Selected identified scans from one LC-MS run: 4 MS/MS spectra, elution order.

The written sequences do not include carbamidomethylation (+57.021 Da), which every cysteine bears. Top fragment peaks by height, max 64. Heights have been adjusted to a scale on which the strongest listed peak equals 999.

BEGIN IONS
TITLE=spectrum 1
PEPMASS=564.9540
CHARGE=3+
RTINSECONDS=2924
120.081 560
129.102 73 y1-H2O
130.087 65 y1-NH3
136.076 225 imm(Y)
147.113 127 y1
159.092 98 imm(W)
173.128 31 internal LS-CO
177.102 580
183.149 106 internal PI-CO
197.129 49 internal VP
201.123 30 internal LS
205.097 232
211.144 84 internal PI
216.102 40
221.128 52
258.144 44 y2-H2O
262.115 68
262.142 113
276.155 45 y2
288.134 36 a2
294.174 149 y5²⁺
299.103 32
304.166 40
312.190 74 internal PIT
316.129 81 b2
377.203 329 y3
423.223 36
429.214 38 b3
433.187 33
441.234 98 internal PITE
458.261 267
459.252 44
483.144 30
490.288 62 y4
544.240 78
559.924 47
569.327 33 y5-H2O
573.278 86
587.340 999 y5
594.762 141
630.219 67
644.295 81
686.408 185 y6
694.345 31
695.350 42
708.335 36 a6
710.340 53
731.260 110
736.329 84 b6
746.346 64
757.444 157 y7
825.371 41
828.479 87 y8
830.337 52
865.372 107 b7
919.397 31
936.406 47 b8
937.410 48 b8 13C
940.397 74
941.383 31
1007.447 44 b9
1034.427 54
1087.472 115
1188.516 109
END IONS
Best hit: WELSGYEAAVPITEK 99%
Species: Homo sapiens

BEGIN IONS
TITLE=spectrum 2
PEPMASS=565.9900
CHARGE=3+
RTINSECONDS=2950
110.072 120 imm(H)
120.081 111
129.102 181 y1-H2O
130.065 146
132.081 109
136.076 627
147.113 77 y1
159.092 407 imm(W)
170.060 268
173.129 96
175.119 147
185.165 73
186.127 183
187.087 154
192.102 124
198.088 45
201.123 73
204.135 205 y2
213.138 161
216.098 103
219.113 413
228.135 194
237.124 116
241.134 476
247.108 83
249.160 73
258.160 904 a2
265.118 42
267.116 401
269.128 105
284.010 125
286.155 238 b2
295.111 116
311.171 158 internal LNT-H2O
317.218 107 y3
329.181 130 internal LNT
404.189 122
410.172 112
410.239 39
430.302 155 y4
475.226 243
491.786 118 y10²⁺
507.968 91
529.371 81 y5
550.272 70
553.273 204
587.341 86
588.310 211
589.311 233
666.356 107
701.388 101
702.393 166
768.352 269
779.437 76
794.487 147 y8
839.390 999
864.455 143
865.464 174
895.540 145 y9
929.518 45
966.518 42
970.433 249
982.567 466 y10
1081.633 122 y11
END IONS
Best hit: WVLNTVSTGAHVLLGK as its M+1 isotope 85%
Species: Homo sapiens

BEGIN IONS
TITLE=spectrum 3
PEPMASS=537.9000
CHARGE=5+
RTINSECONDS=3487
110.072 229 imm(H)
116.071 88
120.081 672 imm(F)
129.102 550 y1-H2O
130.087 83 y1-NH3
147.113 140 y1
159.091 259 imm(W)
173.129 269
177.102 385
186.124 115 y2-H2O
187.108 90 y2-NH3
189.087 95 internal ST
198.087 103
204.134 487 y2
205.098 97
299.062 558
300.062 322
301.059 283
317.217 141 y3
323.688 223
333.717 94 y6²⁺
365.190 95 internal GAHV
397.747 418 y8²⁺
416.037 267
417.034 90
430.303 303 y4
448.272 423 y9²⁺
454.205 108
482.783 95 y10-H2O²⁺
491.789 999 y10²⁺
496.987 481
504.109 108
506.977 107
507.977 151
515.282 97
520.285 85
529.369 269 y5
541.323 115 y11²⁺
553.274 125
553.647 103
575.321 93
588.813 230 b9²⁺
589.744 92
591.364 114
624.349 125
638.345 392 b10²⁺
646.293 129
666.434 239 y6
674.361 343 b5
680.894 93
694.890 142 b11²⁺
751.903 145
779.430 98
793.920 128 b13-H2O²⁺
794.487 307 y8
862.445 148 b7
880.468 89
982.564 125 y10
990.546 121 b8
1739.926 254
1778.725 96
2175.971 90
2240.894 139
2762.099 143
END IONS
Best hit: FQRELSTKWVLN(+0.98)TVSTGAHVLLGK 85% / FQRELSTKWVLNTVSTGAHVLLGK as its M+1 isotope 15%
A deamidated peptide is hard to tell from a heavier isotope of the unmodified one.
Species: Homo sapiens

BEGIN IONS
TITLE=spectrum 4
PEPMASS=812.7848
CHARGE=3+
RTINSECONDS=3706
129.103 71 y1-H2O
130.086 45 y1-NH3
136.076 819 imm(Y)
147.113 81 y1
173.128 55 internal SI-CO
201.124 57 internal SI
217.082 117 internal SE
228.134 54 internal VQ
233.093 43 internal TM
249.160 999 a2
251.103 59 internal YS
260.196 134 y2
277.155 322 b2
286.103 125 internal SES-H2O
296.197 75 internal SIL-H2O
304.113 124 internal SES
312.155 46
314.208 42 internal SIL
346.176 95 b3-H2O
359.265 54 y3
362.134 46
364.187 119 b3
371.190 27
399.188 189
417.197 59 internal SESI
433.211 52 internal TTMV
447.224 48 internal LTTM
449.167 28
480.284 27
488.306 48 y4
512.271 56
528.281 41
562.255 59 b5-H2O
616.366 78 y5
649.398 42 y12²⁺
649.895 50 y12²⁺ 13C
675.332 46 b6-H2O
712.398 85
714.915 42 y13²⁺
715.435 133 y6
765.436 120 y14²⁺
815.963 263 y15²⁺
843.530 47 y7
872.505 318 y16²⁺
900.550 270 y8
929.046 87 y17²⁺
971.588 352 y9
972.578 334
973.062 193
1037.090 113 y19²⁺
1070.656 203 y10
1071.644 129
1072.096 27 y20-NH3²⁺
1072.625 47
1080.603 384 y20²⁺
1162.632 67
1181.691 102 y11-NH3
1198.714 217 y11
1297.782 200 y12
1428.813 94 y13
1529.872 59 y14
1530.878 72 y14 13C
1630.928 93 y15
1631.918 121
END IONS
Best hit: LYSESILTTMVQVAGKVQEVLK 99%
Species: Homo sapiens

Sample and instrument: The sample was prepared from Homo sapiens. Protein digestion was performed with trypsin. The data were collected using HCD fragmentation.